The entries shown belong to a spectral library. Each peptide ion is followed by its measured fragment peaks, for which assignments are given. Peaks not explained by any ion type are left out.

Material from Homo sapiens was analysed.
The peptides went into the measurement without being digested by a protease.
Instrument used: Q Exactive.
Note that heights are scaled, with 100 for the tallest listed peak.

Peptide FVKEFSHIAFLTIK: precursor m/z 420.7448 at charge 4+
875.443 , 100 b7;
1059.557 , 75 b9;
988.526 , 41 b8;
361.244 , 39 y3;
147.112 , 38 y1;
847.444 , 34 a7;
219.149 , 33 a2;
187.144 , 30 internal LT-CO;
129.102 , 26 y1-H2O;
960.529 , 26 a8;
1206.630 , 21 b10;
130.087 , 15 y1-NH3;
260.197 , 14 y2;
857.432 , 14 b7-H2O;
1178.638 , 12 a10;
692.432 , 12 y6;
247.143 , 11 b2;
474.327 , 9 y4;
621.395 , 6 y5;
215.139 , 5 internal LT;
644.357 , 4 y11-H2O++
Match probability: 0.99

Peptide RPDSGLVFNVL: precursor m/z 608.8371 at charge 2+
986.504 , 100 b9;
725.394 , 75 b7;
872.463 , 37 b8;
626.324 , 22 b6;
262.118 , 18 internal FN;
1085.578 , 15 b10;
697.400 , 9 a7;
231.170 , 6 y2;
132.102 , 5 y1;
844.471 , 5 a8;
361.187 , 5 internal VFN;
436.733 , 4 b8++;
214.119 , 4 internal NV;
186.124 , 4 internal NV-CO;
1057.583 , 3 a10;
369.187 , 3 b3;
598.332 , 2 a6;
513.245 , 2 b5;
363.202 , 2 b7++
Match probability: 0.99

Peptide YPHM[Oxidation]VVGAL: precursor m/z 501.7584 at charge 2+
132.102 , 100 y1;
800.375 , 65 b7;
871.411 , 62 b8;
807.413 , 38 b8-CH4SO;
136.076 , 37 imm(Y);
715.357 , 33 a6;
203.139 , 33 y2;
843.414 , 33 a8;
743.350 , 27 b6;
580.290 , 25 b5-CH4SO;
481.222 , 24 b4-CH4SO;
545.216 , 20 b4;
736.377 , 20 b7-CH4SO;
483.238 , 19 internal HM[Oxidation]VV;
637.311 , 19 internal PHM[Oxidation]VVG;
384.169 , 15 internal HM[Oxidation]V;
382.155 , 14 internal PHM[Oxidation];
679.354 , 13 b6-CH4SO;
772.381 , 12 a7;
380.172 , 9 b3-H2O
Match probability: 0.99